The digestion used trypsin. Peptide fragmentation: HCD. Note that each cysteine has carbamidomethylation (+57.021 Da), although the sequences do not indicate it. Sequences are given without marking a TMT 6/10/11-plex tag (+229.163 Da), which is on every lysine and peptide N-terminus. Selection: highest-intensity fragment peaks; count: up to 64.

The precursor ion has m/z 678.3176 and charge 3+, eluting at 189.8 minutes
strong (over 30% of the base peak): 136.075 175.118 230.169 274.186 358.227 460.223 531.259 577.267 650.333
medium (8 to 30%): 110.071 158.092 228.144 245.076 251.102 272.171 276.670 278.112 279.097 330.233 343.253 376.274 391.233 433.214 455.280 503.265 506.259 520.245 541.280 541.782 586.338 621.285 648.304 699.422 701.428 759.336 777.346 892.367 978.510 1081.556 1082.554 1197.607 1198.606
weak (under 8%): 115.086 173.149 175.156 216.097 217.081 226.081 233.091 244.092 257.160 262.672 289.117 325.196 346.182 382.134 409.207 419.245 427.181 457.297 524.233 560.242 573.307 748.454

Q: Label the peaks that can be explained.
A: y1 +R (175.118); y4 +GGG (346.182); y5 +S (433.214); y6 +S (520.245); y7 +G (577.267); y8 +A (648.304); y9 +E (777.346); y10 +D (892.367); b1 +Q (358.227); b2 +P (455.280); b5 +PPV (748.454); b7 +DD (978.510); y1-NH3 (158.092); y7-NH3 (560.242); y9-H2O (759.336); a1 (330.233); int AGS (216.097); int PPPV (391.233); int PPVD (409.207); int PVDD (427.181); int PPPVD (506.259); int PPVDD (524.233); int PPPVDD (621.285); Y immonium (136.075); whole tag (230.169)

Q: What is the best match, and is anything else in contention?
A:
1. QPPPVDDYDEAGSSGGGR | secure, 99%

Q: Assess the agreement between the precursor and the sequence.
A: Theoretical m/z 678.3185; mass error -1.3 ppm.

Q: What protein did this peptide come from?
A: SAM domain-containing protein (CHLRE_01g004550v5, A0A2K3E531), residues 594 to 611.

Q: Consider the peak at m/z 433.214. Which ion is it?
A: m/z 433.214 is identified as y5, representing the last 5 residues (SGGGR), charge 1+.

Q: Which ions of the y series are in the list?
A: y1, y4, y5, y6, y7, y8, y9 and y10.